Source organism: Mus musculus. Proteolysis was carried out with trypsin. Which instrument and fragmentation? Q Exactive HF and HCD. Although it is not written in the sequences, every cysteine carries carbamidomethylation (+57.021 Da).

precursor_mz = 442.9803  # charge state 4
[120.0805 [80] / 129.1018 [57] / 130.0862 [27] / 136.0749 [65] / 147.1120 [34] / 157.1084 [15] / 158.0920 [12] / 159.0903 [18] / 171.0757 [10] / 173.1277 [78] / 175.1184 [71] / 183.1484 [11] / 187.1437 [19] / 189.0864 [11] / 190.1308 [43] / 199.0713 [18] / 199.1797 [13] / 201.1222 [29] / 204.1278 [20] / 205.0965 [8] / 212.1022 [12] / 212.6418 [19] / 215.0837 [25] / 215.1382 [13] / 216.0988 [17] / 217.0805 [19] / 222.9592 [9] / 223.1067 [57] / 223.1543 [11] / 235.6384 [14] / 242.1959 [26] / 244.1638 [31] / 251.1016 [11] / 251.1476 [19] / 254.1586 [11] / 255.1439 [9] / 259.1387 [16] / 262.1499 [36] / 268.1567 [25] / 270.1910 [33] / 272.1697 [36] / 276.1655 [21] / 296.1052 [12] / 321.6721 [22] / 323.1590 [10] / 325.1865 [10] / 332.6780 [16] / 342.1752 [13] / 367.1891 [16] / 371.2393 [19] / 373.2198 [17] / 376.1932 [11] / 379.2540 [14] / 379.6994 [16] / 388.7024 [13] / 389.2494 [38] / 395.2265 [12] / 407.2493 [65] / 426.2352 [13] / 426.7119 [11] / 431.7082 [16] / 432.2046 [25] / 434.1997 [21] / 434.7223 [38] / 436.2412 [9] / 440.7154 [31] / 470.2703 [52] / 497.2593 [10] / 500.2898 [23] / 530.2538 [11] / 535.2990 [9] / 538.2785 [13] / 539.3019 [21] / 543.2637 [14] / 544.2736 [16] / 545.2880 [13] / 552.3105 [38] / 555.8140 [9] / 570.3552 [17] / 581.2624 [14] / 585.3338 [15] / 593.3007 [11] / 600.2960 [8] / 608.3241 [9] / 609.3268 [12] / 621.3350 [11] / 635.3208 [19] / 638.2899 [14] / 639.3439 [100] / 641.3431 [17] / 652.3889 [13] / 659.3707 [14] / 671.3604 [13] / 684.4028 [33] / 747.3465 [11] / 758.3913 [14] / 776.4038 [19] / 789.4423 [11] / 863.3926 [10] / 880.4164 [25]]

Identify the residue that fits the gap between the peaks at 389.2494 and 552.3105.
The observed gap, 163.0611, agrees with the residue mass of tyrosine (Y), 163.0633.

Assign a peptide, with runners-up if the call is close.
RIHQESELHSYLTR (prob. 99%)

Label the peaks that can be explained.
ion	m/z
immonium Y	136.0749
y1-H2O	157.1084
y1-NH3	158.0920
y1	175.1184
b3^2	204.1278
a2	242.1959
y2-NH3	259.1387
b4^2	268.1567
b2	270.1910
y2	276.1655
b5^2	332.6780
b6-H2O^2	367.1891
y3-H2O	371.2393
b6^2	376.1932
a3	379.2540
y6-H2O^2	379.6994
y6^2	388.7024
y3	389.2494
b3	407.2493
b7-H2O^2	431.7082
b7-NH3^2	432.2046
y7-H2O^2	436.2412
b7^2	440.7154
b8^2	497.2593
y13^3	538.2785
y9-H2O^2	544.2736
y4	552.3105
b10-H2O^2	600.2960
y5-H2O	621.3350
y5	639.3439
y6-H2O	758.3913
y6	776.4038
b7-NH3	863.3926
b7	880.4164